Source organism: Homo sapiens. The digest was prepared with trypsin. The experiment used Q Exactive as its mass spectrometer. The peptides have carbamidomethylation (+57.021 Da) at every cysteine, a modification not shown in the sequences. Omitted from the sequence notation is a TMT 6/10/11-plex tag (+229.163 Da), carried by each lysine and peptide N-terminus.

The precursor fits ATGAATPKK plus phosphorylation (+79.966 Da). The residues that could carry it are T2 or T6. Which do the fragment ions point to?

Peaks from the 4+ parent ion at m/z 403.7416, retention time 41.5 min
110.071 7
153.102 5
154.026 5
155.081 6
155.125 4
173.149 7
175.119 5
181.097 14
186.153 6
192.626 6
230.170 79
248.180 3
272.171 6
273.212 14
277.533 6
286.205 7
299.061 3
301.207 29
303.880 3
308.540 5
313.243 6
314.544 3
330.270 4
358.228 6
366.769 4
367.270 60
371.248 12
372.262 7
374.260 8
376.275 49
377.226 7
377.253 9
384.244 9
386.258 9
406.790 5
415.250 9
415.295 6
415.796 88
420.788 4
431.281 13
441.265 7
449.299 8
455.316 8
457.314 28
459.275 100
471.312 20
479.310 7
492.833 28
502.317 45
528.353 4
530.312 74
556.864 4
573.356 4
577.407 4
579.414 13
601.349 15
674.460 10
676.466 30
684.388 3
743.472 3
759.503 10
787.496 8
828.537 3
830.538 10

T6 is the site: ATGAAT(ph)PKK. The evidence from b3 at 459.275, b4 at 530.312 and b5 at 601.349 fits T6 and not T2.

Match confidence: 0.99
Assigned peaks:
- y1, 376.275
- y2++, 367.270
- y3++, 415.796
- y3+++, 277.533
- b1, 301.207
- b3, 459.275
- b4, 530.312
- b5, 601.349
- y4-H3PO4++, 457.314
- y5-H3PO4++, 492.833
- y6-H3PO4++, 528.353
- y7-H3PO4++, 556.864
- b2-H2O, 384.244
- b3-H2O, 441.265
- b6-H3PO4, 684.388
- a1, 273.212
- a2, 374.260
- a3, 431.281
- a4, 502.317
- a5, 573.356
- int(PK), 455.316
- tag ion, 230.170